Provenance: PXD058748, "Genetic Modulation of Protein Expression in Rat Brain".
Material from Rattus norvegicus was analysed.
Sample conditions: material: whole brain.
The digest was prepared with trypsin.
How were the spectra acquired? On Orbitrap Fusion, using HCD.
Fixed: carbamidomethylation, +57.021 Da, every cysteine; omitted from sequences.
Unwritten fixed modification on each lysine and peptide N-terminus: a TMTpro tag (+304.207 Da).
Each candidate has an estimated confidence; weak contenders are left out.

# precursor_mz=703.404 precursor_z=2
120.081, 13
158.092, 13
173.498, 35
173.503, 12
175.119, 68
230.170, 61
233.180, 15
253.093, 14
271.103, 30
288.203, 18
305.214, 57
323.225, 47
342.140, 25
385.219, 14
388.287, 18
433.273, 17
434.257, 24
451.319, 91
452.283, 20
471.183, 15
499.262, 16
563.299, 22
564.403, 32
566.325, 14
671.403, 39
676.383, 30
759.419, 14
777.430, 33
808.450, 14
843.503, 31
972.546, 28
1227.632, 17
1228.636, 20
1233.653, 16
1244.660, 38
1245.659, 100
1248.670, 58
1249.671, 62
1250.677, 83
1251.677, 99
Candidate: EELTLNNIR, 0.99
PTMs: only the fixed ones
Monoisotopic mass: 1404.7897 Da
Explained intensity: 27%
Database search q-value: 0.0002
Source protein: ATP-dependent RNA helicase DDX25 (Ddx25, Q9QY16)
Position in protein: 305-313
Measured neutral mass: 1404.793 Da
Order taken from the database: L5-N7
Annotation: 158.092: y1-NH3, 175.119: y1, 288.203: y2, 305.214: tag ion, 385.219: y3-NH3, 434.257: b1, 499.262: y4-NH3, 563.299: b2, 676.383: b3, 759.419: b4-H2O, 777.430: b4, 843.503: y7, 972.546: y8